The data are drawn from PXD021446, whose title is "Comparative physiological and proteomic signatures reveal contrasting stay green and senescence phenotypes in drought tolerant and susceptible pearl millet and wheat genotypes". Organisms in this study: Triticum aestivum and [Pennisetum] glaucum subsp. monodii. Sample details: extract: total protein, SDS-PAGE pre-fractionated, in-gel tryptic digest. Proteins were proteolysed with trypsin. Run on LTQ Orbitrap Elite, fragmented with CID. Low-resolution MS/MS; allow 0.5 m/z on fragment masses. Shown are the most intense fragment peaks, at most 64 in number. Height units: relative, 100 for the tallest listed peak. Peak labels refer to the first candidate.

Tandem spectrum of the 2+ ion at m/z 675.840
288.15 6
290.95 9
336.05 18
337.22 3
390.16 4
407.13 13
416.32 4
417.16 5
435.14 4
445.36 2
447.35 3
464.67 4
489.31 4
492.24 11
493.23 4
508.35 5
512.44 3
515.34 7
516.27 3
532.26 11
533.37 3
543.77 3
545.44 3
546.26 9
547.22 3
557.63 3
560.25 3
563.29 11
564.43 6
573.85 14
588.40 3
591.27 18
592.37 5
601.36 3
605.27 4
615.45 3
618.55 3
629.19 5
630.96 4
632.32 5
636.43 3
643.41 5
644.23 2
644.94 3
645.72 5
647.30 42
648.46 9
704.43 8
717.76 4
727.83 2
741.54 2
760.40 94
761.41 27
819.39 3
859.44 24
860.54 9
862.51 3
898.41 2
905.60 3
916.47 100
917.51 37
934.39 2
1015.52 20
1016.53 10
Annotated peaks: {"y2 +LR": 288.15, "y4 +DE": 532.26, "y5 +D": 647.30, "y6 +L": 760.40, "y7 +V": 859.44, "y8 +G": 916.47, "y9 +V": 1015.52, "y10^2 +M": 573.85, "b3 +FGM": 336.05, "b4 +V": 435.14, "b5 +G": 492.24, "b6 +V": 591.27, "b7 +L": 704.43, "b8 +D": 819.39, "b9 +D": 934.39, "y8-H2O": 898.41, "a4": 407.13, "a6": 563.29, "b5 13C": 493.23, "y4 13C": 533.37, "b6 13C": 592.37, "y5 13C": 648.46, "y6 13C": 761.41, "y7 13C": 860.54, "y8 13C": 917.51, "y9 13C": 1016.53}
Possible identities:
- FGMVGVLDDELR - very strong
Modified residues: none
Formula: C59H95N15O19S
Theoretical neutral mass: 1349.6649 Da
Bond coverage: 9 of 11
Neutral mass: 1349.665 Da
Residues whose order the peaks leave open: F1-G2, L11-R12